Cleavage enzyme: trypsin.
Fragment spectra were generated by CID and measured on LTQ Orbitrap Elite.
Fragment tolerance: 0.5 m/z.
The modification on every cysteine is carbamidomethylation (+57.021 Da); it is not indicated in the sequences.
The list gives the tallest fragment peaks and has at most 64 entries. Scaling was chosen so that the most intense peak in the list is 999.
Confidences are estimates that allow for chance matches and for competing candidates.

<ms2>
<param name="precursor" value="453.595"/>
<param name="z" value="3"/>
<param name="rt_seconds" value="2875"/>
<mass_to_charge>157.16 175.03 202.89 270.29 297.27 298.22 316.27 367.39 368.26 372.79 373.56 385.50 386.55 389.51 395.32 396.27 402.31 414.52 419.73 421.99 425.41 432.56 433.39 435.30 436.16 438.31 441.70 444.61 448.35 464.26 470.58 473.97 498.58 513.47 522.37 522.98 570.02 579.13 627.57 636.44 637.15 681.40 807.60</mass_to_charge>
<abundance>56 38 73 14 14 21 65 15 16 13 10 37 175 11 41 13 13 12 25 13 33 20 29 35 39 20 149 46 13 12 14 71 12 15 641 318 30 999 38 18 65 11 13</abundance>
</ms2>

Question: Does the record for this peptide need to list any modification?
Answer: No modifications to list.

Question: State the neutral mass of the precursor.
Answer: Applying (m/z − 1.00728) × 3 yields 1357.763 Da.

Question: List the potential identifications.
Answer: SDLPSNFKPIIK
ID confidence: 0.99
Close rivals: -

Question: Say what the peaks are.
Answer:
579.13  y10++
522.37  y9++
386.55  y10+++
202.89  b2
473.97  y8++
395.32  b4-H2O
175.03  a2
570.02  y10-H2O++
298.22  b3-H2O
396.27  b4-H2O iso1

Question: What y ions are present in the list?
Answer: y8, y9 and y10.

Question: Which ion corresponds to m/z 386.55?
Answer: mz=386.55; ion=y10+++; description=the last 10 residues (LPSNFKPIIK), charge 3+

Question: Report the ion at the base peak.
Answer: The peak at m/z 579.13 comes from y10++, that is, the last 10 residues (LPSNFKPIIK), charge 2+.